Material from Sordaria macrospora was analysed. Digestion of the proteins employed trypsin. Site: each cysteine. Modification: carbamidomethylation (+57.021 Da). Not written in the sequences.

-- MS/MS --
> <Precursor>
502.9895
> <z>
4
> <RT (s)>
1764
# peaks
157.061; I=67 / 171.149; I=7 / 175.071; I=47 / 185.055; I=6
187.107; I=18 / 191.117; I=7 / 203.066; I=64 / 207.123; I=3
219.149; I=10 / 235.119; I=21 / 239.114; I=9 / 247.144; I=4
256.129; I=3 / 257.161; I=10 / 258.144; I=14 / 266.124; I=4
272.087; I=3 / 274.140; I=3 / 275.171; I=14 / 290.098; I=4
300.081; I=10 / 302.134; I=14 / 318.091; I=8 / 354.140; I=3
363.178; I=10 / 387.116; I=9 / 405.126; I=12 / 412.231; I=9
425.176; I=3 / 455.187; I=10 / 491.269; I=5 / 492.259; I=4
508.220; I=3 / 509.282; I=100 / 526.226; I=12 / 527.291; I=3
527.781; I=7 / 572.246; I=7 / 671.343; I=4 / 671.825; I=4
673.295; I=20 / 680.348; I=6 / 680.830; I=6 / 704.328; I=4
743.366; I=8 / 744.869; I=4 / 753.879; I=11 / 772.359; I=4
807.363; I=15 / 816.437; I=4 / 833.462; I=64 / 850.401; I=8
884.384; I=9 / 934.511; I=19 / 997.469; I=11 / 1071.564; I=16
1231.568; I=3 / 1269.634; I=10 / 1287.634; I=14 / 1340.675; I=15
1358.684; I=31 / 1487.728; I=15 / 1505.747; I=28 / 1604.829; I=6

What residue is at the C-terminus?
Lysine (K)

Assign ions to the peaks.
y4 509.282, b2 203.066, y7 833.462, a2 175.071, y12 1358.684, y13 1505.747, int PH 235.119, y8 934.511, y9 1071.564, y12-18 1340.675, y13-18 1487.728, y2 275.171, int SDV 302.134, y2-17 258.144, y11 1287.634, b4 405.126, int PHQ 363.178, int VF-28 219.149, int DSD-18 300.081, y2-18 257.161, int SEHT 455.187, y11-18 1269.634, int HT 239.114, y3 412.231, b4-18 387.116, int DSD 318.091, y9-17^2+ 527.781, b2-18 185.055, y14 1604.829, y4-18 491.269, int HQ 266.124, y7-17 816.437, b3 290.098, y13-17^2+ 744.869, int VF 247.144, y4-17 492.259, int SEH 354.140, int ASEH 425.176, b3-18 272.087, int PH-28 207.123

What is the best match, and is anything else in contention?
SDSDVFASEHTPNIPHQK - 99%

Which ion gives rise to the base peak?
m/z 509.282 = y4; the last 4 residues (PHQK), charge 1+.

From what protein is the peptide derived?
Ubiquitin carboxyl-terminal hydrolase (SMACR_09023, A0A8S8ZXH7), residues 367 to 384.

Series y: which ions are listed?
y2, y3, y4, y7, y8, y9, y11, y12, y13 and y14.

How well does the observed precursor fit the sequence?
The m/z should be 502.9894 in theory, so the error is +0.1 ppm.